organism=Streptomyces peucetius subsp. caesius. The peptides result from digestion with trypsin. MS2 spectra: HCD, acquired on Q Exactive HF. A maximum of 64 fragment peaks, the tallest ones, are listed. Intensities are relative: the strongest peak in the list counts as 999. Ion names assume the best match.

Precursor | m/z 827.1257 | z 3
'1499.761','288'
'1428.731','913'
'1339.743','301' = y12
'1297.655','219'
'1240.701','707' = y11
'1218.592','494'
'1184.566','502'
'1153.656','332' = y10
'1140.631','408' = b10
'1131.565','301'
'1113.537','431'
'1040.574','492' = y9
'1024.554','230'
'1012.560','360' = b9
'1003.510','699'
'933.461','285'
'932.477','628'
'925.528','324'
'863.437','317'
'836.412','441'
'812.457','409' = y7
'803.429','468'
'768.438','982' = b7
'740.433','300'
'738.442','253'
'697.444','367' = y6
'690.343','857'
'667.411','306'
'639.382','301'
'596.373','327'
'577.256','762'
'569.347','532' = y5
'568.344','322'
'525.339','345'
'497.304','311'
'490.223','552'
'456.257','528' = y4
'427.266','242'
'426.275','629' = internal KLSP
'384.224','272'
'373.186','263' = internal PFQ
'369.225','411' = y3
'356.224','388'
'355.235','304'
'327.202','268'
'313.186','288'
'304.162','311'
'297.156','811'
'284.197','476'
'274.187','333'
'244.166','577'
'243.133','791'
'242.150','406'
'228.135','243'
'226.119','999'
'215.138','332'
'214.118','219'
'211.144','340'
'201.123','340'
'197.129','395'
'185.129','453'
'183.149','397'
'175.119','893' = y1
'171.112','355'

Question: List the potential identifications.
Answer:
1. SSLQRPVPFQVSLDLDKLSPPR 0.99

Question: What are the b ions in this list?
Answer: b7, b9 and b10.

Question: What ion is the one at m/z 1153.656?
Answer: You are looking at y10 at m/z 1153.656, which corresponds to the last 10 residues (LDLDKLSPPR), charge 1+.

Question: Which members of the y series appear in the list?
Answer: y1, y3, y4, y5, y6, y7, y9, y10, y11 and y12.